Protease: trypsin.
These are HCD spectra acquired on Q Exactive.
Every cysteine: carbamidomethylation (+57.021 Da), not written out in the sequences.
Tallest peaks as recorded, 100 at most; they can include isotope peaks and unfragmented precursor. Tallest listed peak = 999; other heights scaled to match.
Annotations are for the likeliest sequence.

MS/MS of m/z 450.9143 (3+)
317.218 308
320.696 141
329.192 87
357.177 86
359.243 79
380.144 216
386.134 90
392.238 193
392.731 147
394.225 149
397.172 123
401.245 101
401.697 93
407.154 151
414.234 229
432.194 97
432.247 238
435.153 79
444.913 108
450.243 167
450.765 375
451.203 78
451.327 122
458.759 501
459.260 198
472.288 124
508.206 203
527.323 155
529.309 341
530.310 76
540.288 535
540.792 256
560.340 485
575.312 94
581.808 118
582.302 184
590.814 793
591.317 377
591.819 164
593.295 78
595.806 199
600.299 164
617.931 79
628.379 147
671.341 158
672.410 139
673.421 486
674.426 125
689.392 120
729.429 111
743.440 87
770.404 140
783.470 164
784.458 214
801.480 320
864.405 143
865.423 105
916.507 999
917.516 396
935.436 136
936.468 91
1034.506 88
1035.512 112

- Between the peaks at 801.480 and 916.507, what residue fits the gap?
  Gap: 115.027 | Match: aspartate (D) | Residue mass: 115.027

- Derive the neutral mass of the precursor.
  1349.721 Da, calculated as (m/z − 1.00728) × 3.

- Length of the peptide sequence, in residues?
  Length: 12 residues.

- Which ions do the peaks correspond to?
  317.22	y3
432.25	y4
560.34	y5
673.42	y6
801.48	y7
401.25	y7++
916.51	y8
458.76	y8++
540.29	y9++
590.81	y10++
1034.51	b9
414.23	y4-H2O
783.47	y7-H2O
784.46	y7-NH3
392.24	y7-H2O++
392.73	y7-NH3++
581.81	y10-H2O++
582.30	y10-NH3++
444.91	precursor-H2O+++
357.18	int DQI
380.14	int TYD
407.15	int YDQ
508.21	int TYDQ
459.26	y8++ 13C
540.79	y9++ 13C
591.32	y10++ 13C
591.82	y10++ 13C2
674.43	y6 13C
917.52	y8 13C
1035.51	b9 13C

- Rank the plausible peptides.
  AVTYDQIKDAVK
Probability: 0.99

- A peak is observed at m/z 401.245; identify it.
  m/z 401.245 = y7++; the last 7 residues (QIKDAVK), charge 2+.